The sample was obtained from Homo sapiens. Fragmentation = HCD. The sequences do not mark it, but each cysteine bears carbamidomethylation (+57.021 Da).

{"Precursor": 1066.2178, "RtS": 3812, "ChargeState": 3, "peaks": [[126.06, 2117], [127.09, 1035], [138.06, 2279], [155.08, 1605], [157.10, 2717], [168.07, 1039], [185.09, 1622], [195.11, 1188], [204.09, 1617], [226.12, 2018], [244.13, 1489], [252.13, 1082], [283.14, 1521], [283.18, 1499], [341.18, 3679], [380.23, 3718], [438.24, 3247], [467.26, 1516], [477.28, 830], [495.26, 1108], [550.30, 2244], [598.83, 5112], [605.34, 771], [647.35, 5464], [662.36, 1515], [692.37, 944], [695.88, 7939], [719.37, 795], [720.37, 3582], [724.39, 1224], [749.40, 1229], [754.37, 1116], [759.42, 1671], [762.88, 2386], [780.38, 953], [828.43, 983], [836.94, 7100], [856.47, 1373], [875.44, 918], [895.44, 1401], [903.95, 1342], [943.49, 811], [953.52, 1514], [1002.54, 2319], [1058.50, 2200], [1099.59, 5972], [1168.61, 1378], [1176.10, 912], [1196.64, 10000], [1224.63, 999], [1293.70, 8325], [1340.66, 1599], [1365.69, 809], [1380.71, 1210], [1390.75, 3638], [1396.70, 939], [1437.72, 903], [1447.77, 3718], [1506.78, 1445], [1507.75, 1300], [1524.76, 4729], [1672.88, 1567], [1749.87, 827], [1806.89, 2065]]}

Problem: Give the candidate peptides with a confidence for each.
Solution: SPPGKPQGPPPQGGNQPQGPPPPPGKPQGPPPQ - 0.99

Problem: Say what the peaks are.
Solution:
- int(PG-CO), 127.09
- int(PG), 155.08
- a2+, 157.10
- b2+, 185.09
- int(PP), 195.11
- y2-H2O+, 226.12
- y2+, 244.13
- int(PPG), 252.13
- int(PQG), 283.14
- int(PGK), 283.18
- y3+, 341.18
- int(PPGK), 380.23
- y4+, 438.24
- b5+, 467.26
- int(PPGKP), 477.28
- y5+, 495.26
- y11++, 550.30
- y12++, 598.83
- int(PPGKPQ), 605.34
- y13++, 647.35
- b7+, 692.37
- y14++, 695.88
- y7+, 720.37
- y15++, 724.39
- b8+, 749.40
- b16-NH3++, 754.37
- b16++, 762.88
- b9-H2O+, 828.43
- y17++, 836.94
- b18++, 875.44
- b19-NH3++, 895.44
- b19++, 903.95
- b10+, 943.49
- y10+, 1002.54
- y11+, 1099.59
- b12+, 1168.61
- y24++, 1176.10
- y12+, 1196.64
- y25++, 1224.63
- y13+, 1293.70
- y28++, 1365.69
- y14+, 1390.75
- b15+, 1396.70
- y15+, 1447.77
- y31++, 1506.78
- b16+, 1524.76
- y17+, 1672.88
- b18+, 1749.87
- b19+, 1806.89

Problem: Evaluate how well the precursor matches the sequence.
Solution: The calculated value is m/z 1066.2144, and the resulting error is +3.2 ppm.

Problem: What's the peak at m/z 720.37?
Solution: The signal at m/z 720.37 is annotated y7+: the last 7 residues (PQGPPPQ), charge 1+.

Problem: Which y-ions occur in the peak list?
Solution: y2, y3, y4, y5, y7, y10, y11, y12, y13, y14, y15, y17, y24, y25, y28 and y31.